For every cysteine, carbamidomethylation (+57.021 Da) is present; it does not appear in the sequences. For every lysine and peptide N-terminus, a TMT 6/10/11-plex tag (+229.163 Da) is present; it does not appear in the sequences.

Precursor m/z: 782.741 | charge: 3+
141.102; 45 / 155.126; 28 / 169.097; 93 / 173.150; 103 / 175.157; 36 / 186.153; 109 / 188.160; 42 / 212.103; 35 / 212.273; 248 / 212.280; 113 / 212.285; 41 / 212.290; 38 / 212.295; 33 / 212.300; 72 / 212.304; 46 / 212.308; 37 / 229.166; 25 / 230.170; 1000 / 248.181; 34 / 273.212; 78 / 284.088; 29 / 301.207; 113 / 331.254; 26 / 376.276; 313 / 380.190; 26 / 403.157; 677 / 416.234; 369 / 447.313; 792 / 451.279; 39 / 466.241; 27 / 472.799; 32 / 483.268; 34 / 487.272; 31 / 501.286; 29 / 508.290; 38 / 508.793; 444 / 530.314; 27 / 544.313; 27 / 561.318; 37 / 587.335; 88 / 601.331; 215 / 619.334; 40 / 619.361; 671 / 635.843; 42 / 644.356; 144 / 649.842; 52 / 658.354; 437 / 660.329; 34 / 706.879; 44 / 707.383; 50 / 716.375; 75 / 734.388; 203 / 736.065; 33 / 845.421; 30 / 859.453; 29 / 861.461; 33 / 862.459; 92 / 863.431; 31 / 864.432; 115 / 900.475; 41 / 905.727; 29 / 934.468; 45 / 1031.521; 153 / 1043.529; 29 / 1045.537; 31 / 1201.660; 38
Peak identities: {"int. PA-CO": 141.102, "int. PA": 169.097, "int. NP": 212.103, "whole tag": 230.170, "a1": 273.212, "b1": 301.207, "y1": 376.276, "b2": 416.234, "y2": 447.313, "b5++": 451.279, "b3": 487.272, "b6++": 508.793, "int. GKD": 530.314, "b7++": 544.313, "b8++": 601.331, "y4": 619.361, "b9-NH3++": 649.842, "b9++": 658.354, "b10++": 706.879, "b10++ isotope": 707.383, "y5-H2O": 716.375, "y5": 734.388, "y6-H2O": 845.421, "y6": 863.431, "b13++": 864.432, "y7": 934.468, "y8": 1031.521, "b8": 1201.660}
Likeliest peptide: ADAGKDANNPAEN(+0.98)GDAK
Estimated confidence: 0.99
Modified residues: deamidation on N13 | Molecular formula: C89[13C]12H163N24[15N]3O36 | Share of listed intensity explained: 68% | Cleavages seen: 14 of 16 | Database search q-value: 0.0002 | Source protein: Non-histone chromosomal protein HMG-17 (Hmgn2, P09602) | Species: Mus musculus | Measured neutral mass: 2345.201 Da | Order not fixed by the main ion series: G4-K5, G14-D15

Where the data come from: Organism(s): Mus musculus. Conditions of this sample: material: liver. The sample was digested using trypsin. What were the spectra measured on? Q Exactive HF.